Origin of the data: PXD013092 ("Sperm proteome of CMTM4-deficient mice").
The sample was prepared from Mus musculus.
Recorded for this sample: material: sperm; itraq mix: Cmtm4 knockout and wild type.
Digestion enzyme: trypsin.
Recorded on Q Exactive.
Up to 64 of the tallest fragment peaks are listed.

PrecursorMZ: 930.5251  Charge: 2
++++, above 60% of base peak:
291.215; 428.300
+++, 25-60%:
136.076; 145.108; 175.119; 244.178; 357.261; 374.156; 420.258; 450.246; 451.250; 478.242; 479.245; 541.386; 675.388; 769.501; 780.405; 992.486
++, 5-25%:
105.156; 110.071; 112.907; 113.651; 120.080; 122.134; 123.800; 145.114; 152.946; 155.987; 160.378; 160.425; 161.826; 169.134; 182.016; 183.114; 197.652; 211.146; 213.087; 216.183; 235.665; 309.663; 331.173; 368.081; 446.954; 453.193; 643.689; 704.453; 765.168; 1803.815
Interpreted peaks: 291.22: y1 +K[+144.1021]; 420.26: y2 +E; 780.41: y5 +MTQ; 992.49: y7 +PD; 244.18: b1 +[+144.1021]-V; 357.26: b2 +L; 428.30: b3 +A; 541.39: b4 +L; 769.50: b6 +LD; 216.18: a1; 145.11: cleaved tag
Putative peptide: [+144.1021]-VLALLDVPDMTQEK[+144.1021] (confidence 0.99)
Calculated monoisotopic mass: 1859.0318 Da
Precursor error: +2.1 ppm
Share of listed intensity explained: 37%
Protein's organism: Mus musculus
Measured neutral mass: 1859.036 Da
Residues whose order the peaks leave open: L5-D6, P8-D9, M10-Q12